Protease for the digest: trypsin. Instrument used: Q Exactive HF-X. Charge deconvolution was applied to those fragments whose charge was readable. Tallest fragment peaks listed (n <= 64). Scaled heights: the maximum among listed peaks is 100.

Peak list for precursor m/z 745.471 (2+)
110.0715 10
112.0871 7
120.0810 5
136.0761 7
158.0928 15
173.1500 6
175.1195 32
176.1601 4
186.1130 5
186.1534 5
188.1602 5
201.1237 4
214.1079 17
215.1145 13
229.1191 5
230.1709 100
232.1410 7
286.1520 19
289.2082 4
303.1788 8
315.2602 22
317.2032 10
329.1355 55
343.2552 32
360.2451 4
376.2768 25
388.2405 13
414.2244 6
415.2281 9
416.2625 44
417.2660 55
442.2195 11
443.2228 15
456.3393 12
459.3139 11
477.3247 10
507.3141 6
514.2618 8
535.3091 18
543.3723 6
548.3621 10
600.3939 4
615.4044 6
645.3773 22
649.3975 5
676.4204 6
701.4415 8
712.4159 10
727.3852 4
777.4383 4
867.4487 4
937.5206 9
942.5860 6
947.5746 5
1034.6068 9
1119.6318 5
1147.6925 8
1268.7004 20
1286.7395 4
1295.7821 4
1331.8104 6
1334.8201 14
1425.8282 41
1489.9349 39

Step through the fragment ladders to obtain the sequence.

With a charge of 2+, the precursor at m/z 745.471 amounts to 1488.927 Da as a neutral molecule.

y ladder from the C-terminus, baseline water + proton = 19.018:
y1 376.2768: +357.2590 = K(+229.16)
y2 477.3247: +101.0479 = T
y3 548.3621: +71.0374 = A
y4 676.4204: +128.0583 = Q
y 947.5746: +271.1542 = a gap of unknown composition
y 1034.6068: +87.0322 = S
y 1147.6925: +113.0857 = L/I
Last y ion to MH+: 342.24 = L/I with the terminal +229.16

b series, read from the N-terminus, beginning at a proton (1.007):
b1 343.2552: +342.2479 = L/I with the terminal +229.16
b2 456.3393: +113.0841 = L/I
b3 543.3723: +87.0330 = S
b4 600.3939: +57.0216 = G
b5 701.4415: +101.0476 = T
b7 942.5860: +241.1445 = a gap (could be L/I + Q, in either order)
The last b ion falls 529.34 short of MH+ minus water, which corresponds to a gap of unknown composition

Joining the ladders at b 701.4415 and y 676.4204: 113.08 = L/I

Peptide match [TMT6plex]-IISGTLQATK[TMT6plex]; calc. mass 1488.928 Da. The masses do not tell L from I, so that choice is not read from the ladders.

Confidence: very strong
Peak identities:
  230.1709 whole tag
  315.2602 a1
  343.2552 b1
  376.2768 y1
  456.3393 b2
  459.3139 y2-H2O
  477.3247 y2
  543.3723 b3
  548.3621 y3
  600.3939 b4
  676.4204 y4
  701.4415 b5
  942.5860 b7
  947.5746 y7
  1034.6068 y8
  1147.6925 y9
  1489.9349 precursor